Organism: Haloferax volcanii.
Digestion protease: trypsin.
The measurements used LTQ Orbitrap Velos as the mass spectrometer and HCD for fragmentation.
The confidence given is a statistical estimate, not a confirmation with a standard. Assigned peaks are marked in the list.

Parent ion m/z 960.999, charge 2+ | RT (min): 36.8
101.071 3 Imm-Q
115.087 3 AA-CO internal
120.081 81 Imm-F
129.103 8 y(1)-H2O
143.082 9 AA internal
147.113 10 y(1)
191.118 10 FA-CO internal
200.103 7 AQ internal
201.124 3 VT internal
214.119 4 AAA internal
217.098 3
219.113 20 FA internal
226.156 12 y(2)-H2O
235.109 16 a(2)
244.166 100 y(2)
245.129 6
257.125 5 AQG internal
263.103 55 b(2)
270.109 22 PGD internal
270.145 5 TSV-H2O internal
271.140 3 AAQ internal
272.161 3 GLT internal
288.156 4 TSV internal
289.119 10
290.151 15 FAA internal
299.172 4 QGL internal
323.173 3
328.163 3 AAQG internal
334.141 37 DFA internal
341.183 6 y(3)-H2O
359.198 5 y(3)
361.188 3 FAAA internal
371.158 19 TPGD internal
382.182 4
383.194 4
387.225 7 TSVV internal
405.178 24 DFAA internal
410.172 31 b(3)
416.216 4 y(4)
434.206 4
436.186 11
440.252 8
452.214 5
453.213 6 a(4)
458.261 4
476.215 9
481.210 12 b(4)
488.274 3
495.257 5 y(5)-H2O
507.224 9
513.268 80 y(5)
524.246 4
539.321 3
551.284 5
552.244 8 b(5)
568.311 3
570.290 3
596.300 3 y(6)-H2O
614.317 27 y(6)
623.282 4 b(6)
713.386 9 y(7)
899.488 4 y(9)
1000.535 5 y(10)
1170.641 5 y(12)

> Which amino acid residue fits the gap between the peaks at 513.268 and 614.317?
The distance between the peaks is 101.049, which fits the residue mass of threonine (T), 101.048.

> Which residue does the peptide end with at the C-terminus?
K (lysine).

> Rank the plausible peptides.
FDFAAAQGLTSVVTPGDPK
Probability correct: 90%
Other candidates: none close

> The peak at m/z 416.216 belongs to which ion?
Ion y(4) is the peak at m/z 416.216: the last 4 residues (GDPK), charge 1+.